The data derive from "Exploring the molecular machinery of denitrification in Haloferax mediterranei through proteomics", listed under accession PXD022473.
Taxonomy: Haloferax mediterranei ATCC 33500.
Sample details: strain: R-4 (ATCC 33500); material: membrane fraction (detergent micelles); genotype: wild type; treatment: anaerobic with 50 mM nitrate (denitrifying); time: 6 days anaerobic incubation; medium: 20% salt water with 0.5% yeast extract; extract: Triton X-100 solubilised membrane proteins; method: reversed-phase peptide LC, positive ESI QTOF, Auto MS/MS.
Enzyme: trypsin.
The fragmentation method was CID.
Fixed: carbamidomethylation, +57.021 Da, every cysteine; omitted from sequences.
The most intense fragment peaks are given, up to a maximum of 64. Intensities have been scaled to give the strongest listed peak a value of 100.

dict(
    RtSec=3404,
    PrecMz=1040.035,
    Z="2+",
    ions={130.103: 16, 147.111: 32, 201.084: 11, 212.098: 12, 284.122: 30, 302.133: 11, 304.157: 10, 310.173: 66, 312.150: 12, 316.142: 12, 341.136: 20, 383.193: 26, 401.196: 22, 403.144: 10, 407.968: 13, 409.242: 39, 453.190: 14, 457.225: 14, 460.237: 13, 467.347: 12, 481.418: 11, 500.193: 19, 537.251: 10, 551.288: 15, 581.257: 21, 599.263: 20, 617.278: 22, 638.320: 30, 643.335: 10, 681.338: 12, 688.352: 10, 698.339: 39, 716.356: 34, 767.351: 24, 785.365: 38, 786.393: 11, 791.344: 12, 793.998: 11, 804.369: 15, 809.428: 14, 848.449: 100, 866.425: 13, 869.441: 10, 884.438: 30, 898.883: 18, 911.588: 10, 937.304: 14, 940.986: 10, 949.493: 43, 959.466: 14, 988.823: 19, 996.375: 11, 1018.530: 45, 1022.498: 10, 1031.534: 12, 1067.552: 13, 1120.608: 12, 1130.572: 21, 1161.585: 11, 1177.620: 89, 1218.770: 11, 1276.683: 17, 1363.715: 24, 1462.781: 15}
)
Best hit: AETVSEVSVGK[Carbamyl]TPNEVVYK
Est. probability: 90%
Next best: none found
Matched intensity: 59%; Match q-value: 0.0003; Protein: Poly(3-hydroxyalkanoate) polymerase subunit PhaC (phaC, I3R9Z4); Organism: Haloferax mediterranei
Identified fragments: y1 (147.111) | b2 (201.084) | b3-H2O (284.122) | b3 (302.133) | y2 (310.173) | b4-H2O (383.193) | b4 (401.196) | y3 (409.242) | b6-H2O (599.263) | b6 (617.278) | a7 (688.352) | b7-H2O (698.339) | b7 (716.356) | b8-H2O (785.365) | b15++ (786.393) | y7 (848.449) | b9-H2O (884.438) | y8 (949.493) | b10 (959.466) | p-NH3++ (1031.534) | y9 (1120.608) | b11 (1130.572) | y10 (1177.620) | y11 (1276.683) | y12 (1363.715) | y13 (1462.781)